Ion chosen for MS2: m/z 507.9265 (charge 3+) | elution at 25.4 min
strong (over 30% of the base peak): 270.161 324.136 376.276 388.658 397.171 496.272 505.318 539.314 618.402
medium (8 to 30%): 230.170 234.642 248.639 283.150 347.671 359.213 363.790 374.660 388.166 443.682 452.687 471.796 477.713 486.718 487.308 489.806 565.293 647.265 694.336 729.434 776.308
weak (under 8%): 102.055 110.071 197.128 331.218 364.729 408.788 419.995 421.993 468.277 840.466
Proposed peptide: (tmt)-EHC(triox)EQLEK(tmt) 90%
Chemical formula: C57[13C]8H106N14[15N]2O23S | Monoisotopic mass: 1520.7547 Da | Explained intensity: 58% | Bond coverage: 7 of 7 | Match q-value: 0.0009 | Protein: Cytochrome b-c1 complex subunit 6, mitochondrial (Uqcrh, P99028) | Residues: 33-40 | Organism: Mus musculus | Observed mass: 1520.758 Da
Marked peaks:
| m/z | ion |
|---|---|
| 505.318 | y2 |
| 376.276 | y1 |
| 324.136 | b3++ |
| 618.402 | y3 |
| 496.272 | b2 |
| 388.658 | b4++ |
| 487.308 | y2-H2O |
| 359.213 | b1 |
| 230.170 | intact tag |
| 248.639 | b2++ |
| 452.687 | b5++ |
| 729.434 | y4-NH3 |
| 776.308 | b4 |
| 647.265 | b3 |
| 443.682 | b5-H2O++ |
| 468.277 | a2 |
| 102.055 | immonium E |
| 110.071 | immonium H |
| 331.218 | a1 |
| 364.729 | y4-H2O++ |

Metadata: The sample material stems from Mus musculus. Recorded for this sample: strain: C57BL/6J; material: quadriceps muscle; extract: TiO2 phosphopeptide enrichment (acetyl-lysine flow-through); sex: male; mixed groups: young, aged, aged + Corylin, pooled reference. Proteolysis was carried out with trypsin. Data were collected on Orbitrap Fusion Lumos.